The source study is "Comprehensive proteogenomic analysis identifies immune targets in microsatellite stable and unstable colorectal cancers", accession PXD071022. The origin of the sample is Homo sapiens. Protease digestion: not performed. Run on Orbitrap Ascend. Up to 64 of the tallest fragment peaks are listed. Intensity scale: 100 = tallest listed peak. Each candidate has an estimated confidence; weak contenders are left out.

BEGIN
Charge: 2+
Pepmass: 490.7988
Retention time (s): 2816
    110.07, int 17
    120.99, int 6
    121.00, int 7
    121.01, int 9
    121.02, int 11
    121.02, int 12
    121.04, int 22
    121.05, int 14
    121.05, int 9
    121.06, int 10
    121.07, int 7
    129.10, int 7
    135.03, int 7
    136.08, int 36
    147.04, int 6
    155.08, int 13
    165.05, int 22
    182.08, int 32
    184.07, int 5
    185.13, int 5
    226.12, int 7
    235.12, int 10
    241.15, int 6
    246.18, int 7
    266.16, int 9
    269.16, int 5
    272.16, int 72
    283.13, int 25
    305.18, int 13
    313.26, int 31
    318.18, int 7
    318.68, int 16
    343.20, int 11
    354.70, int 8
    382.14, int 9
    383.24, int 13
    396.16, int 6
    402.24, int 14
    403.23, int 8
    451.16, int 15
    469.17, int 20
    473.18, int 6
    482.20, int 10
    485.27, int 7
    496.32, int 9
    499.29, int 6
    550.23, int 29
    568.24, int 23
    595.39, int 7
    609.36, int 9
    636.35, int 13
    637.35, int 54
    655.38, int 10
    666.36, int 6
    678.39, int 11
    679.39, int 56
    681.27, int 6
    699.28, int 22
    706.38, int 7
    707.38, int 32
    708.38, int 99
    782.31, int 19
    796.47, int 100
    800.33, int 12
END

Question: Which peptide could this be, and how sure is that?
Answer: ALSNVIHKV, 99%

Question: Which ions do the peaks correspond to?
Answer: 110.07 imm(H); 185.13 b2; 246.18 y2; 272.16 b3; 383.24 y3; 485.27 b5; 496.32 y4; 595.39 y5; 796.47 y7
Further peaks fit a co-eluting peptide: DEHSVMTY/2 at m/z 491.20, with 182.08 y1; 283.13 y2; 382.14 b3; 469.17 b4; 568.24 b5; 699.28 b6; 800.33 b7